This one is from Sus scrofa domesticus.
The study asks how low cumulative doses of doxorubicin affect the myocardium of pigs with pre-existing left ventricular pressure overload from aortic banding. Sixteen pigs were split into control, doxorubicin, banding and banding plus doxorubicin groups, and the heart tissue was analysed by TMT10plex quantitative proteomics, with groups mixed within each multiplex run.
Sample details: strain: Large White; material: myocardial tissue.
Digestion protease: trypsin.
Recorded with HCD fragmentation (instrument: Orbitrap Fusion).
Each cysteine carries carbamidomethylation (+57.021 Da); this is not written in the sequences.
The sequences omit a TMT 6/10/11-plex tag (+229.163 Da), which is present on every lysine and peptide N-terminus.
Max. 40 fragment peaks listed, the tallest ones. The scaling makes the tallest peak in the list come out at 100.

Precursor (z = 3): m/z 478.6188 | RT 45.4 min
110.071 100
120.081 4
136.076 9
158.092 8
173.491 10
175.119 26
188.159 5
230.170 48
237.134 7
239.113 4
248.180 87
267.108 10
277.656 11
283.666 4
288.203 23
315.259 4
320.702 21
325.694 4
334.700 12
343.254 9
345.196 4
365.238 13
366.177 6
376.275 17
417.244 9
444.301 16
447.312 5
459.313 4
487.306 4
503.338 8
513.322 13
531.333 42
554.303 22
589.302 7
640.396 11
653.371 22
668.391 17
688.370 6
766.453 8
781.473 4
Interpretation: ITSHLVHELR, high
Formula: C61[13C]4H109N18[15N]O17 | Share of listed intensity explained: 69% | Protein match: Acetyl-CoA acyltransferase 2 (ACAA2, A0A8D0NUH5) | Organism: Sus scrofa
Marked peaks:
imm(H)	110.071
whole tag	230.170
b3	531.333
y1	175.119
y2	288.203
y4	554.303
y5	653.371
b4	668.391
b2	444.301
b3-H2O	513.322
b4^2	334.700
y4^2	277.656
a4	640.396
int HE	267.108
b1	343.254
y3	417.244
a3	503.338
y6	766.453
y1-NH3	158.092
int VH	237.134
int VHE	366.177
a1	315.259
b4-H2O^2	325.694
int HE-CO	239.113
b5	781.473